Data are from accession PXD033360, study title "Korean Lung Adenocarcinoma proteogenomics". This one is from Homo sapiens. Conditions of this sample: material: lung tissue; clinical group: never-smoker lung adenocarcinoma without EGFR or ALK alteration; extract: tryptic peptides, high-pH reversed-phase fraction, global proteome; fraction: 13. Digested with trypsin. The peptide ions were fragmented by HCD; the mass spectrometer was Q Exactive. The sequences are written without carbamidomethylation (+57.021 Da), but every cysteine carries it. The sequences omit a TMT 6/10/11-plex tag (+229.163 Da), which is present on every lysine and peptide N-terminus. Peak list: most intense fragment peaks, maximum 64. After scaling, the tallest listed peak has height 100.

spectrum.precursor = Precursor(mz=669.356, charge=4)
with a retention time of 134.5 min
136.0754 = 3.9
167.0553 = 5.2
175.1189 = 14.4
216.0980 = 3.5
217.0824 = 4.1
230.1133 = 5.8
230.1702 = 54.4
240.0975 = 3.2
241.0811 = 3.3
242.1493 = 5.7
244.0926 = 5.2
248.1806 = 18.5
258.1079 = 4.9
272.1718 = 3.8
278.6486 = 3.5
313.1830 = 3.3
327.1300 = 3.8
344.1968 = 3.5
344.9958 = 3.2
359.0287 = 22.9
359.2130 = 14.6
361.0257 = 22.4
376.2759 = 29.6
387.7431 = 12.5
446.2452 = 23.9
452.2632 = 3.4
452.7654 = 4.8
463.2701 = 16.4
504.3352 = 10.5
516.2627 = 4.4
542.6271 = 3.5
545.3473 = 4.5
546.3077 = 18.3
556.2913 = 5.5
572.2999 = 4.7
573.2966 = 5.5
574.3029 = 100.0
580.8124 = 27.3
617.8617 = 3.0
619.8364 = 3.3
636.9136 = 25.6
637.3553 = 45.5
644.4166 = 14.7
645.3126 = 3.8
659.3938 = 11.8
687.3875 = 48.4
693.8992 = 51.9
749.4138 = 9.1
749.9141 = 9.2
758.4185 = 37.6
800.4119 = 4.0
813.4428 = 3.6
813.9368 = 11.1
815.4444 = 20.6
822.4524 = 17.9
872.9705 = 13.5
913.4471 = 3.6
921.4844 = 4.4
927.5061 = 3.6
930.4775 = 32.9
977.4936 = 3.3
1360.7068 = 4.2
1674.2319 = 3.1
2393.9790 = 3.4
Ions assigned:
216.0980 int(SQ)
217.0824 int(DT)
230.1133 int(TQ)
230.1702 whole tag
240.0975 int(QE-18)
242.1493 int(QL)
244.0926 int(QD)
258.1079 int(QE)
359.2130 b(1)
376.2759 y(1)
387.7431 y(4)^2
446.2452 b(2)
452.2632 y(5)^2
504.3352 y(2)
546.3077 a(3)
556.2913 b(3)-18
572.2999 y(7)-17^2
574.3029 b(3)
580.8124 y(7)^2
637.3553 y(8)^2
659.3938 a(4)
687.3875 b(4)
693.8992 y(9)^2
749.4138 y(10)-18^2
749.9141 y(10)-17^2
758.4185 y(10)^2
813.4428 y(11)-18^2
813.9368 y(11)-17^2
815.4444 b(5)
822.4524 y(11)^2
872.9705 y(12)^2
913.4471 b(6)-17
921.4844 y(13)-18^2
930.4775 b(6)
Interpretation: ESQLQDTQELLQEENRQK
Confidence in the match: 0.99
Chemical formula: C106[13C]8H190N30[15N]2O41; Calculated mass: 2673.3975 Da; Explained intensity: 75%; Bond coverage: 15 of 17; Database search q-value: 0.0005; Protein: Myosin-9 (MYH9, P35579); Organism: Homo sapiens; Termini: one end was not made by the enzyme; Order not shown by the fragments: Q12-E13, N15-R16